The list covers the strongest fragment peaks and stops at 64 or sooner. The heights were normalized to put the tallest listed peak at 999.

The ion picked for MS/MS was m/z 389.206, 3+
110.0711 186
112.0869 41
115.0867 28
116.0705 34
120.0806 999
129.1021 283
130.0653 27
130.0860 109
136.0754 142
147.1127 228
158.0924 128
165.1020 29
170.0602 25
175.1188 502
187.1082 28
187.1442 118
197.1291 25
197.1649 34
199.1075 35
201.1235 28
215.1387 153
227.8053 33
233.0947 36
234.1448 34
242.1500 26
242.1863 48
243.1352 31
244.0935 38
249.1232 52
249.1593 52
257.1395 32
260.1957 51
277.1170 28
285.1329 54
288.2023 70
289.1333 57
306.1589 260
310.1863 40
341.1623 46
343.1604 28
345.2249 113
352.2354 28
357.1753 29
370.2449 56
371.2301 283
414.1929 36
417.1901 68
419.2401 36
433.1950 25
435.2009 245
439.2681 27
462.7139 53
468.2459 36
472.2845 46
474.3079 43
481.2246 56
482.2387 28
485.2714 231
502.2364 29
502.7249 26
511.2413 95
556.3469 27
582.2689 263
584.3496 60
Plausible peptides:
1) KLQDVFEMR (confidence 0.99)
Molecular formula: C51H84N14O15S
Monoisotopic mass: 1164.5961 Da
Cleavages seen: 7 of 8
Order not fixed by the main ion series: K1-L2
Labelled peaks: 175.1188 is y1, 306.1589 is y2, 435.2009 is y3, 582.2689 is y4, 462.7139 is y7^2+, 242.1863 is b2, 370.2449 is b3, 485.2714 is b4, 158.0924 is y1-NH3, 289.1333 is y2-NH3, 417.1901 is y3-H2O, 352.2354 is b3-H2O, 468.2459 is b4-NH3, 242.1500 is int. LQ, 244.0935 is int. QD, 249.1232 is int. FE-CO, 277.1170 is int. FE, 343.1604 is int. QDV, 357.1753 is int. LQD, 112.0869 is imm R-NH3, 120.0806 is imm F

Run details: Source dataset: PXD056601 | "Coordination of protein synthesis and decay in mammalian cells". organism=Mus musculus. Digested with trypsin. Instrument and fragmentation method: Orbitrap Exploris 480, HCD.